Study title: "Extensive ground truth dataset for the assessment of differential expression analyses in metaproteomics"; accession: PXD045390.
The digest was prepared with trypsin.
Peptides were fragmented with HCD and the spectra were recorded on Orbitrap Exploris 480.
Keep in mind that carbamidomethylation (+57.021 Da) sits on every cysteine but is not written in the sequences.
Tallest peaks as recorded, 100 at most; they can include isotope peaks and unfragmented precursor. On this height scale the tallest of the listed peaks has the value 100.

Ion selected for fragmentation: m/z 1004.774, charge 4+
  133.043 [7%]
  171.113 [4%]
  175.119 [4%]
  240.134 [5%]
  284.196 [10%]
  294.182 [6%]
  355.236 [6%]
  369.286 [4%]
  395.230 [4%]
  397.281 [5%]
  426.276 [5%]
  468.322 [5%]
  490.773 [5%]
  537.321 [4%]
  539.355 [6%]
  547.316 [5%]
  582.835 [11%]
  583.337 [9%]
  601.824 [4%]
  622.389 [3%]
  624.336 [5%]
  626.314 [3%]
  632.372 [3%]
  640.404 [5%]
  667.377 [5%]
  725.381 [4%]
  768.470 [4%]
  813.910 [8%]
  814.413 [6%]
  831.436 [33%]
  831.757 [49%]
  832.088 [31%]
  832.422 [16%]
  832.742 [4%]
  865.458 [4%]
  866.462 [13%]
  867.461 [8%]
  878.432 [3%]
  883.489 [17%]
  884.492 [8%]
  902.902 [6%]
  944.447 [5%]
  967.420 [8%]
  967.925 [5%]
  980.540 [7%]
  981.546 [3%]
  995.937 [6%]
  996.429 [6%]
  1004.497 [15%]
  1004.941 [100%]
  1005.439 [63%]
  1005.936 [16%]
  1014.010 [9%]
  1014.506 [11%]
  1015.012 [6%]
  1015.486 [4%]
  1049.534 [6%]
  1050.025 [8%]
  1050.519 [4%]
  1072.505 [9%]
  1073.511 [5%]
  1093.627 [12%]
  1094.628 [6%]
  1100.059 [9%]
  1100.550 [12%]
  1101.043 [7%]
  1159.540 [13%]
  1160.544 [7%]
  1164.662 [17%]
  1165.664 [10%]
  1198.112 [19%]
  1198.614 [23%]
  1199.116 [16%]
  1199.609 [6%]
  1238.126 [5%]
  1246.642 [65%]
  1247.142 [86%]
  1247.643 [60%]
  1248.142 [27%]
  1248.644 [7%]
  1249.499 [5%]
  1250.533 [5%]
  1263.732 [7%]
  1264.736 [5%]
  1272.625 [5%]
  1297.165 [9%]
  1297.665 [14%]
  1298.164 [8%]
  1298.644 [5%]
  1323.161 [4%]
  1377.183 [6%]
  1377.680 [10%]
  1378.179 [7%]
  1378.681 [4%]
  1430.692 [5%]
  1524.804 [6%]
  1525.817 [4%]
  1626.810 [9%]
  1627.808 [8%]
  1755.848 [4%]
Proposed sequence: LGLIAATGADPIAVCTPPVTAGTIEPVSALSGAYEDAYKR [secure]
PTMs: only the fixed ones; Calculated mass: 4015.0612 Da; Intensity explained: 60%; Measured neutral mass: 4015.067 Da; Order not fixed by the main ion series: L1-G2, G8-A9, P18-V19, G22-I24, P26-V27, S28-A29, Y34-D36, A37-K39
Peak annotations: y24^2 isotope = 1247.142 | y24^2 = 1246.642 | y24^2 2nd isotope = 1247.643 | y24^3 = 831.436 | y24^2 3rd isotope = 1248.142 | y23^2 isotope = 1198.614 | y23^2 = 1198.112 | b13 = 1164.662 | b10 = 883.489 | y23^2 2nd isotope = 1199.116 | y25^2 isotope = 1297.665 | y10 = 1159.540 | b12 = 1093.627 | y19^2 isotope = 1014.506 | b13 isotope = 1165.664 | y26^2 isotope = 1377.680 | b3 = 284.196 | y21^2 = 1100.059 | y25^2 = 1297.165 | y15 = 1626.810 | y9 = 1072.505 | y19^2 = 1014.010 | y15^2 = 813.910 | y25^2 2nd isotope = 1298.164 | y15 isotope = 1627.808 | b10 isotope = 884.492 | y10 isotope = 1160.544 | b14 = 1263.732 | y26^2 2nd isotope = 1378.179 | imm(C(cam)) = 133.043 | b11 = 980.540 | b12 isotope = 1094.628 | y20^2 = 1049.534 | int. GLIA = 355.236 | y15^2 isotope = 814.413 | y19^2 2nd isotope = 1015.012 | int. PPV = 294.182 | b6 = 539.355 | y23^2 3rd isotope = 1199.609 | b16 = 1524.804 | y26^2 = 1377.183 | b7 = 640.404 | y7 = 944.447 | b4 = 397.281 | y13 = 1430.692 | b14 isotope = 1264.736 | y11 = 1272.625 | b5 = 468.322 | y9 isotope = 1073.511 | int. TPPV = 395.230 | y8 = 1015.486 | y4 = 537.321 | y1 = 175.119 | b16 isotope = 1525.817 | y16 = 1755.848 | y26^2 3rd isotope = 1378.681 | b2 = 171.113 | a4 = 369.286 | b9 = 768.470 | b7-18 = 622.389 | y16^2 = 878.432 | b11 isotope = 981.546